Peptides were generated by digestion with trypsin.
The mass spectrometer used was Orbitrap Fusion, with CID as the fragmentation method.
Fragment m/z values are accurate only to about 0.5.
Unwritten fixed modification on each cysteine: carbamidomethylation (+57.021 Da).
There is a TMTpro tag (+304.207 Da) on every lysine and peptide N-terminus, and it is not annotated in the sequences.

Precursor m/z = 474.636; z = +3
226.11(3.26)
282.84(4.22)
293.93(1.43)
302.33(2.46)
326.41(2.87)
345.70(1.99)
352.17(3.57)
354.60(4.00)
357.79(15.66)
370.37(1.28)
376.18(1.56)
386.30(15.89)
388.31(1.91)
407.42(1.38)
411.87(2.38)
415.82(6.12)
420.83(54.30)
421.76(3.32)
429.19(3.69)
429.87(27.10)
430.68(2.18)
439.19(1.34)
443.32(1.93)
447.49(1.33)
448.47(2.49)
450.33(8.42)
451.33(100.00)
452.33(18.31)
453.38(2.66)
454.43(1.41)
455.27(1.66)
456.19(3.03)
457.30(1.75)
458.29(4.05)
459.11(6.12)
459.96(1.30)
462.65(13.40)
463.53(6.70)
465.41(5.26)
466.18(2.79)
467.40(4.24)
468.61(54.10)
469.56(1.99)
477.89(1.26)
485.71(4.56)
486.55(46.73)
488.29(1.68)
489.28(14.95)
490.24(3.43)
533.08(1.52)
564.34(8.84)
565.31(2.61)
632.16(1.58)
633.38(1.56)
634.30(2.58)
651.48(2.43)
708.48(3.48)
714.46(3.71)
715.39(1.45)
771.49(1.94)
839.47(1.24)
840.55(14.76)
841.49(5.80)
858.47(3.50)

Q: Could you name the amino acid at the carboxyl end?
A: The residue is lysine (K).

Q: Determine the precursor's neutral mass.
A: The neutral mass is 1420.886 Da, from (m/z − 1.00728) × 3.

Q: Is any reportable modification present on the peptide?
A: No, none.

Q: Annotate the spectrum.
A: 451.33 [y1+], 564.34 [y2+], 651.48 [y3+], 708.48 [y4+], 467.40 [y6++], 489.28 [b2+], 714.46 [b4+], 357.79 [b4++], 386.30 [b5++], 858.47 [b6+], 429.87 [b6++], 486.55 [b7++], 840.55 [b6-H2O+], 420.83 [b6-H2O++], 468.61 [precursor-H2O+++], 452.33 [y1+ iso1], 490.24 [b2+ iso1], 565.31 [y2+ iso1], 715.39 [b4+ iso1]

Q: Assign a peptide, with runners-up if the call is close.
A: ALPQGSIK
Confidence: high

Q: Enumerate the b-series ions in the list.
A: b2, b4, b5, b6 and b7.

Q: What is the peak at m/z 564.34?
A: The peak at m/z 564.34 is y2+: the last 2 residues (IK), charge 1+.

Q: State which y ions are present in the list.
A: y1, y2, y3, y4 and y6.

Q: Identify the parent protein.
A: Unconventional myosin-XIX (MYO19, Q96H55), residues 916 to 923.